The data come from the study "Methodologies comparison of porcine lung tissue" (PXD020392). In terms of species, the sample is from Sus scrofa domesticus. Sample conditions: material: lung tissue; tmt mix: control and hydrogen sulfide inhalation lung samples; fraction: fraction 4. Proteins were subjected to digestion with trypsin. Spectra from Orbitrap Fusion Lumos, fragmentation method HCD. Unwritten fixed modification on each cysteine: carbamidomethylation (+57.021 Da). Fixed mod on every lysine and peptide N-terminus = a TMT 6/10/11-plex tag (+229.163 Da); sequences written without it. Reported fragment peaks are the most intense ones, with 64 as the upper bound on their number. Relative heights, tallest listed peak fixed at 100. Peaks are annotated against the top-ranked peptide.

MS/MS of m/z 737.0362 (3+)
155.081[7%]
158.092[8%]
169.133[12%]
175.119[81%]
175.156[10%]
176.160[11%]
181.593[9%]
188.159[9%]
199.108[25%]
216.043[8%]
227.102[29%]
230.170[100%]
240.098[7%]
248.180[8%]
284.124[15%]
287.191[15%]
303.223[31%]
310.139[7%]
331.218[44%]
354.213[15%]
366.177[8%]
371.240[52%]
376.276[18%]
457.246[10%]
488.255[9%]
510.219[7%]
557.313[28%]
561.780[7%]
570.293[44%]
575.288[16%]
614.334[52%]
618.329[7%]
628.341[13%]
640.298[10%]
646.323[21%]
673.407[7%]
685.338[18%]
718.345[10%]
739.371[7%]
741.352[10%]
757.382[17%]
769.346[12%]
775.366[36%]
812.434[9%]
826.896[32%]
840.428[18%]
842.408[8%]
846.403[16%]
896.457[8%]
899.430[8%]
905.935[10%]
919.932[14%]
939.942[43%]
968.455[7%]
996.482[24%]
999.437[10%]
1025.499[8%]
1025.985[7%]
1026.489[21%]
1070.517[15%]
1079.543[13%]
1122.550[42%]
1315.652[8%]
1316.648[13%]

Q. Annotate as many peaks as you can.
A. {"y1+": 175.119, "y3+": 371.240, "y5+": 628.341, "y6+": 757.382, "y7++": 457.246, "y9++": 570.293, "y11++": 685.338, "y14++": 826.896, "y16++": 939.942, "b1+": 331.218, "b3+": 557.313, "b4+": 614.334, "b6+": 840.428, "b8+": 1070.517, "b14++": 919.932, "b15++": 968.455, "y1-NH3+": 158.092, "y3-NH3+": 354.213, "y6-H2O+": 739.371, "y7-NH3+": 896.457, "y8-NH3+": 1025.499, "y9-NH3+": 1122.550, "y9-NH3++": 561.780, "y12-NH3++": 741.352, "b11-NH3++": 718.345, "b13-H2O++": 846.403, "a1+": 303.223, "a6+": 812.434, "internal-GP": 155.081, "internal-PE-CO": 199.108, "internal-PE": 227.102, "internal-PEG": 284.124, "internal-PEGPE": 510.219, "internal-PEREQE": 769.346, "intact tag": 230.170}

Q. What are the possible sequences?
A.
* TPEGPETEPEREQEPVR, 0.99

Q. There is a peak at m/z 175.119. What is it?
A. That peak, m/z 175.119, is y1+: the last residue (R), charge 1+.

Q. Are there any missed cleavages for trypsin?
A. 1, located after R11.